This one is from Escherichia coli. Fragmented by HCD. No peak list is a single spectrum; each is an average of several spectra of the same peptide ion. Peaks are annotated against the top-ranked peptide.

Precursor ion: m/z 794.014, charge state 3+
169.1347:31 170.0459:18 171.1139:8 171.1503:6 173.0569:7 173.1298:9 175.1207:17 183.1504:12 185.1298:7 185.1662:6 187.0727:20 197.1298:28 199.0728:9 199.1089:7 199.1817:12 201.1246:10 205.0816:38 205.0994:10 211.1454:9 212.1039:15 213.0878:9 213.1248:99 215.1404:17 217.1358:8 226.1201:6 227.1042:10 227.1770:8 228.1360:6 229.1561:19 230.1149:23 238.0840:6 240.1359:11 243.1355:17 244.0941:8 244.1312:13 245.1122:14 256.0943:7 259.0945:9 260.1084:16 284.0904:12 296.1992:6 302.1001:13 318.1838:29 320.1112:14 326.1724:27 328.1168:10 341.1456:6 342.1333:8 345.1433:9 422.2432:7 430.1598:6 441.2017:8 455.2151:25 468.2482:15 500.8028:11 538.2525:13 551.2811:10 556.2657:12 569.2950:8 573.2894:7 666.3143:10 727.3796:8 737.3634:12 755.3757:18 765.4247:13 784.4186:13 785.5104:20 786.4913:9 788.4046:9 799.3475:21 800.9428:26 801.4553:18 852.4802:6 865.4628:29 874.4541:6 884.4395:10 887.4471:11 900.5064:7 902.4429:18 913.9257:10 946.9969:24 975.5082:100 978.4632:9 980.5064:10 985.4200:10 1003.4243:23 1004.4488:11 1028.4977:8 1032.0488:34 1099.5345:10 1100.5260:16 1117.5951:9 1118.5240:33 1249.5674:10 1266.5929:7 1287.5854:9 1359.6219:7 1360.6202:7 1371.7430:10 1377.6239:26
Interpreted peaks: 205.0816 -> y2 +GE | 320.1112 -> y3 +D | 1003.4243 -> y9 | 240.1359 -> b2 +Q[Gln->pyro-Glu]K | 468.2482 -> b4 +LD | 569.2950 -> b5 +T | 755.3757 -> b6 +W | 902.4429 -> b7 +F | 1118.5240 -> b9 +SE | 1249.5674 -> b10 +M | 1377.6239 -> b11 +Q | 187.0727 -> y2-18 | 302.1001 -> y3-18 | 430.1598 -> y4-18 | 985.4200 -> y9-18 | 551.2811 -> b5-18 | 737.3634 -> b6-18 | 884.4395 -> b7-18 | 1359.6219 -> b11-18 | 727.3796 -> a6 | 874.4541 -> a7 | 326.1724 -> int PVE | 345.1433 -> int TQD | 455.2151 -> int PVEE | 556.2657 -> int PVEET | 1360.6202 -> b11-18 isotope
Proposed peptides:
1) Q[Gln->pyro-Glu]KLDTWFSEMQPVEETQDGE [0.99]
Modifications: cyclisation to pyroglutamate on Q1 | Elemental formula: C103H150N24O39S | Theoretical neutral mass: 2379.0213 Da | Bond coverage: 10 of 19 | Source protein: Probable GTP-binding protein EngB (engB, P0A6P7) | Protein positions: 191-210 | Species: Escherichia coli